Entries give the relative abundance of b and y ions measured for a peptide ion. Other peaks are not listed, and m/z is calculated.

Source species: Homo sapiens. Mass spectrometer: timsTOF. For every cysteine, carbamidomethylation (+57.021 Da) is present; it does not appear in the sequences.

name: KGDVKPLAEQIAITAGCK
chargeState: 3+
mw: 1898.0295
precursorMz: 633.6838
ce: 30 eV
mz: [301.151, 307.143, 313.187, 360.689, 364.165, 369.729, 400.219, 405.248, 417.231, 435.202, 469.769, 481.260, 528.314, 533.798, 536.250, 590.340, 625.367, 625.859, 649.334, 682.401, 686.369, 720.371, 732.925, 738.451, 750.416, 796.954, 799.950, 809.488, 833.455, 857.464, 876.969, 885.975, 938.531, 961.514, 1066.589, 1090.556, 1161.593, 1179.673, 1250.710, 1274.677, 1371.730]
intensity: [126, 77, 243, 331, 101, 264, 315, 355, 185, 194, 317, 222, 212, 999, 801, 455, 136, 551, 415, 222, 247, 521, 206, 121, 165, 270, 189, 240, 462, 96, 243, 70, 114, 128, 285, 227, 142, 77, 191, 117, 124]
ann: ["b3", "y2", "b6^2+", "y7^2+", "y3", "b7^2+", "b4", "b8^2+", "y8^2+", "y4", "b9^2+", "y9^2+", "b5", "b10^2+", "y5", "b11^2+", "b6", "b12^2+", "y6", "b13^2+", "y13^2+", "y7", "b14^2+", "b7", "y14^2+", "b16^2+", "y15^2+", "b8", "y8", "y16^2+", "b17^2+", "y17^2+", "b9", "y9", "b10", "y10", "y11", "b11", "b12", "y12", "y13"]

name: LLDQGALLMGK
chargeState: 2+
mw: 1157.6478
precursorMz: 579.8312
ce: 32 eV
mz: [227.175, 335.175, 342.202, 448.259, 561.343, 598.320, 632.380, 689.401, 817.460, 932.487, 955.528, 1012.550, 1045.571]
intensity: [508, 462, 487, 999, 807, 221, 287, 358, 250, 812, 320, 391, 608]
ann: ["b2", "y3", "b3", "y4", "y5", "b6", "y6", "y7", "y8", "y9", "b9", "b10", "y10"]

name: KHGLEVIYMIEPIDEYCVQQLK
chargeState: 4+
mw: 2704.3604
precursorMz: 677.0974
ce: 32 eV
mz: [323.183, 388.210, 388.255, 389.235, 516.314, 534.263, 536.286, 592.828, 615.382, 657.350, 664.378, 696.845, 705.876, 775.413, 777.462, 884.453, 938.476, 940.525, 964.960, 1067.519, 1071.566, 1182.546, 1184.650, 1295.630, 1313.692]
intensity: [132, 351, 160, 593, 438, 438, 999, 630, 388, 388, 360, 611, 210, 374, 981, 474, 347, 160, 228, 438, 319, 255, 310, 410, 379]
ann: ["b3", "y6^2+", "y3", "b7^2+", "y4", "y8^2+", "b9^2+", "b10^2+", "y5", "b11^2+", "b6", "y11^2+", "b12^2+", "y6", "b7", "b15^2+", "y7", "b8", "y15^2+", "y8", "b9", "y9", "b10", "y10", "b11"]

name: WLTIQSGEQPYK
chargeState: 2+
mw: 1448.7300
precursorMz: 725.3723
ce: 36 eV
mz: [300.171, 310.176, 401.218, 407.229, 514.302, 535.287, 642.361, 664.330, 721.352, 729.393, 786.414, 808.384, 915.457, 936.442, 1043.516, 1049.526, 1150.574, 1263.658, 1303.632]
intensity: [446, 289, 409, 277, 108, 209, 86, 148, 501, 151, 234, 999, 295, 593, 108, 590, 424, 353, 148]
ann: ["b2", "y2", "b3", "y3", "b4", "y4", "b5", "y5", "y6", "b6", "b7", "y7", "b8", "y8", "b9", "y9", "y10", "y11", "b11"]

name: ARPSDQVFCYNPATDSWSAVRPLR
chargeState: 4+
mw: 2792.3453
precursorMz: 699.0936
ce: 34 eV
mz: [328.162, 385.256, 451.230, 527.257, 531.245, 536.307, 593.820, 640.425, 644.344, 655.316, 669.798, 679.862, 728.389, 754.384, 785.410, 866.942, 901.453, 946.957, 984.574, 1020.491, 1061.483, 1191.568, 1224.547, 1338.590]
intensity: [723, 342, 329, 223, 565, 469, 570, 337, 500, 924, 337, 237, 920, 999, 793, 333, 324, 583, 219, 920, 364, 206, 276, 350]
ann: ["b6^2+", "y3", "b8^2+", "b5", "b9^2+", "y9^2+", "y10^2+", "y5", "y11^2+", "b6", "b11^2+", "y12^2+", "y13^2+", "b7", "y14^2+", "y15^2+", "b8", "y16^2+", "y8", "y17^2+", "b9", "y20^2+", "b10", "b11"]

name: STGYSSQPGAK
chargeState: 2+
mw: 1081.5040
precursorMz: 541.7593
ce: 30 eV
mz: [246.108, 372.224, 674.347, 808.347, 837.410, 894.432, 936.406]
intensity: [999, 612, 585, 297, 549, 333, 495]
ann: ["b3", "y4", "y7", "b8", "y8", "y9", "b10"]

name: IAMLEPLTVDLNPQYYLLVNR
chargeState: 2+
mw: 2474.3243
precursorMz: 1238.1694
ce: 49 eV
mz: [289.162, 316.169, 388.230, 429.253, 501.314, 558.296, 614.398, 655.348, 768.432, 777.462, 869.480, 940.525, 968.549, 1083.575, 1165.636, 1196.660, 1279.679, 1310.702, 1392.763, 1606.859, 1698.877]
intensity: [256, 346, 246, 668, 346, 271, 999, 261, 316, 482, 221, 196, 251, 186, 311, 196, 241, 326, 261, 216, 316]
ann: ["y2", "b3", "y3", "b4", "y4", "b5", "y5", "b6", "b7", "y6", "b8", "y7", "b9", "b10", "y9", "b11", "y10", "b12", "y11", "y13", "b15"]

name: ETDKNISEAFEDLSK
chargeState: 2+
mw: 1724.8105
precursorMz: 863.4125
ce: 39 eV
mz: [346.124, 347.229, 474.219, 588.262, 701.346, 738.367, 788.378, 809.404, 917.421, 988.458, 1025.479, 1138.563, 1252.606]
intensity: [999, 844, 740, 818, 827, 448, 379, 594, 482, 758, 241, 663, 629]
ann: ["b3", "y3", "b4", "b5", "b6", "y6", "b7", "y7", "b8", "b9", "y9", "y10", "y11"]

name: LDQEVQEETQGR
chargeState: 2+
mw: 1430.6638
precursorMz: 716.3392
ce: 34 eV
mz: [229.118, 232.140, 357.177, 360.199, 461.247, 486.219, 585.288, 590.289, 713.346, 719.332, 842.389, 847.390, 946.459, 971.432, 1072.479, 1075.501, 1203.560, 1318.587]
intensity: [162, 220, 413, 678, 591, 436, 441, 260, 230, 363, 122, 999, 926, 162, 94, 197, 117, 181]
ann: ["b2", "y2", "b3", "y3", "y4", "b4", "b5", "y5", "b6", "y6", "b7", "y7", "y8", "b8", "b9", "y9", "y10", "y11"]

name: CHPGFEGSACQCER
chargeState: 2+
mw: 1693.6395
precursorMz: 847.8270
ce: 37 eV
mz: [298.097, 395.150, 452.171, 464.192, 599.240, 728.282, 752.281, 910.351, 967.372, 1096.415, 1243.483, 1300.505, 1397.557]
intensity: [999, 416, 449, 456, 456, 215, 375, 362, 309, 329, 322, 322, 268]
ann: ["b2", "b3", "b4", "y3", "b5", "b6", "y5", "y7", "y8", "y9", "y10", "y11", "y12"]

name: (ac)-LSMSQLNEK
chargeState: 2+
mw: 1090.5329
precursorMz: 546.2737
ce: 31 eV
mz: [243.134, 276.155, 374.174, 390.198, 503.282, 589.265, 631.341, 702.349, 718.373, 816.392, 849.413, 936.445]
intensity: [396, 267, 311, 372, 602, 303, 999, 138, 764, 154, 991, 983]
ann: ["b2", "y2", "b3", "y3", "y4", "b5", "y5", "b6", "y6", "b7", "y7", "y8"]

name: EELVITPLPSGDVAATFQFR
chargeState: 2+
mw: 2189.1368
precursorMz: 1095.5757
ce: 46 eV
mz: [372.177, 471.245, 584.329, 597.314, 685.377, 698.362, 769.399, 895.513, 1111.553, 1295.638, 1505.775]
intensity: [999, 508, 524, 403, 564, 677, 500, 878, 475, 403, 451]
ann: ["b3", "b4", "b5", "y4", "b6", "y5", "y6", "b8", "y10", "y12", "y14"]

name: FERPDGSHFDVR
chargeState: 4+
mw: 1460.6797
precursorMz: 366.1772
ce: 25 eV
mz: [274.187, 337.174, 389.214, 466.715, 515.241, 536.283, 645.299, 673.342, 702.321, 789.353, 817.395]
intensity: [414, 639, 819, 580, 239, 999, 185, 205, 171, 375, 307]
ann: ["y2", "y5^2+", "y3", "y8^2+", "y9^2+", "y4", "b5", "y5", "b6", "b7", "y7"]